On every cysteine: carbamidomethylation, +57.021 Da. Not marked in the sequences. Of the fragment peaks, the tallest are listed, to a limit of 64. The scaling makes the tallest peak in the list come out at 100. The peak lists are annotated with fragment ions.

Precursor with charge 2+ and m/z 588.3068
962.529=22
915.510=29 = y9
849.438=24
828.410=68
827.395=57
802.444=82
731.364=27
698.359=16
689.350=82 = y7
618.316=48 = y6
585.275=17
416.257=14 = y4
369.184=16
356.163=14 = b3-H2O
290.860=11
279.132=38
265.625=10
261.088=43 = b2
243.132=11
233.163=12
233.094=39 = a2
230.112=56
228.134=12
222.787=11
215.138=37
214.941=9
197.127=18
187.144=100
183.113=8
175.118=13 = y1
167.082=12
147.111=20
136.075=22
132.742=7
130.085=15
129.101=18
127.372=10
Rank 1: EMILASDLAGR (secure, 99%)
Molecular formula: C49H86N14O17S | Intensity explained: 27% | Bond coverage: 5 of 10 | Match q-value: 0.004 | Order not shown by the fragments: E1-M2, S6-D7, L8-G10

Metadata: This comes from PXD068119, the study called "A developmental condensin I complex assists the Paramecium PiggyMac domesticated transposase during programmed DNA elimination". The sample is from Paramecium tetraurelia. The study asks how the Paramecium PiggyMac (Pgm) domesticated transposase and its PgmL partners are targeted during programmed DNA elimination. Proximity labelling proteomes of Pgm and PgmL4a revealed condensin I subunits, and immunoprecipitations of a developmental condensin tested its physical links to the cleavage machinery. Digest: trypsin. Acquisition instrument: timsTOF Pro 2.